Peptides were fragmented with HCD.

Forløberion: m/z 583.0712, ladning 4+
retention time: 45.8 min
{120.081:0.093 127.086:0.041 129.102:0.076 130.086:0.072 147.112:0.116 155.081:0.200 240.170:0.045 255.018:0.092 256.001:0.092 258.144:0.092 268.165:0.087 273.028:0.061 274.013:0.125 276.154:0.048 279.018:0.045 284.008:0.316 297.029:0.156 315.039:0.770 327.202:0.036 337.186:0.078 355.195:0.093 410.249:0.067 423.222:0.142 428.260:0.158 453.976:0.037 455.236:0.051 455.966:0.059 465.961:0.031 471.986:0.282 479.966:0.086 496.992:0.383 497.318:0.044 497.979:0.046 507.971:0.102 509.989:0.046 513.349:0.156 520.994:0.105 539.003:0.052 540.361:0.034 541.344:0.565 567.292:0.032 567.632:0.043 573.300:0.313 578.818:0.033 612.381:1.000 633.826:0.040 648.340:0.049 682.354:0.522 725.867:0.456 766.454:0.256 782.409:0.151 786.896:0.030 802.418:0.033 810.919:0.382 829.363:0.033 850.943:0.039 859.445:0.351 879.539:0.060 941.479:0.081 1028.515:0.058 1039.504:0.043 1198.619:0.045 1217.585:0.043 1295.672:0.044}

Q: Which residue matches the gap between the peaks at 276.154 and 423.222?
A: A residue mass of 147.068, that of phenylalanine (F), matches the observed gap of 147.068.

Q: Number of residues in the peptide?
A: Peptide length = 22 residues.

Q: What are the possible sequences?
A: {"RGLTLAPGLSPARPLFGSDFEK": "99%"}

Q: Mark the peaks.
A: 147.11 [y1+ +K] | 276.15 [y2+ +E] | 423.22 [y3+ +F] | 829.36 [y7+] | 1039.50 [y9+ +PL] | 633.83 [y11++ +AR] | 682.35 [y12++ +P] | 455.24 [y12+++] | 725.87 [y13++ +S] | 782.41 [y14++ +L] | 810.92 [y15++ +G] | 859.45 [y16++ +P] | 573.30 [y16+++] | 428.26 [b4+] | 541.34 [b5+ +L] | 612.38 [b6+ +A] | 766.45 [b8+ +PG] | 879.54 [b9+ +L] | 129.10 [y1-H2O+] | 130.09 [y1-NH3+] | 258.14 [y2-H2O+] | 410.25 [b4-H2O+] | 513.35 [a5+] | 578.82 [prec-NH3++++] | 127.09 [PG-CO internal] | 155.08 [PG internal] | 268.17 [PGL internal] | 355.20 [PGLS internal] | 120.08 [imm(F)]

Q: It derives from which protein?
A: Interferon regulatory factor 2-binding protein 1 (IRF2BP1, Q8IU81), residues 177 to 198.

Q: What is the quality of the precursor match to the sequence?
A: The deviation from the calculated m/z of 583.0720 is -1.4 ppm.

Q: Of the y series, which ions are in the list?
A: y1, y2, y3, y7, y9, y11, y12, y13, y14, y15 and y16.

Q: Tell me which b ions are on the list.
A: b4, b5, b6, b8 and b9.